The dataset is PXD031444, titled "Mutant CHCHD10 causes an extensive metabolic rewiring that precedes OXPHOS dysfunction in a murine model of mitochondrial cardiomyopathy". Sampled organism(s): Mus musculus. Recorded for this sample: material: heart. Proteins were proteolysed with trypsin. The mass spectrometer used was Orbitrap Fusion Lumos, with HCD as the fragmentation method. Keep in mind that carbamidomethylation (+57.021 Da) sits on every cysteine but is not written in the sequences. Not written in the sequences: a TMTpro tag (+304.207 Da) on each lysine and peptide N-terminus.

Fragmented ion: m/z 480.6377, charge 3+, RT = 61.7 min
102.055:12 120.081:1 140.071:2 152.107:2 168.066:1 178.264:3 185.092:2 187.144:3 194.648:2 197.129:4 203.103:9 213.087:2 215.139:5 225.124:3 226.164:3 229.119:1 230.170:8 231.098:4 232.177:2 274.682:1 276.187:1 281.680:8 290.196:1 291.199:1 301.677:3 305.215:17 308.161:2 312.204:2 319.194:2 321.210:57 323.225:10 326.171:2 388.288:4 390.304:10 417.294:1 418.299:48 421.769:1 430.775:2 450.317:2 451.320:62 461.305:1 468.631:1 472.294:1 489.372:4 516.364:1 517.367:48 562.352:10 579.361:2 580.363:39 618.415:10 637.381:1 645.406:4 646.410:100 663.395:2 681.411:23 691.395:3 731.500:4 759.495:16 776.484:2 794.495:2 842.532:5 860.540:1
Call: LVELTEK - 99%
Modifications: only the fixed ones | Theoretical neutral mass: 1438.8892 Da | Share of listed intensity explained: 77% | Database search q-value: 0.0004 | Species: Mus musculus | Order not fixed by the main ion series: none
Interpreted peaks: 102.055: imm. E | 187.144: internal-LT-CO | 197.129: internal-LT-H2O | 203.103: internal-TE-CO | 213.087: internal-TE-H2O | 215.139: internal-LT | 226.164: y1 2+ | 229.119: internal-VE | 231.098: internal-TE | 281.680: y2-H2O 2+ | 305.215: cleaved tag | 390.304: a1 | 418.299: b1 | 451.320: y1 | 489.372: a2 | 517.367: b2 | 562.352: y2-H2O | 580.363: y2 | 618.415: a3 | 646.410: b3 | 663.395: y3-H2O | 681.411: y3 | 731.500: a4 | 759.495: b4 | 776.484: y4-H2O | 794.495: y4 | 842.532: b5-H2O | 860.540: b5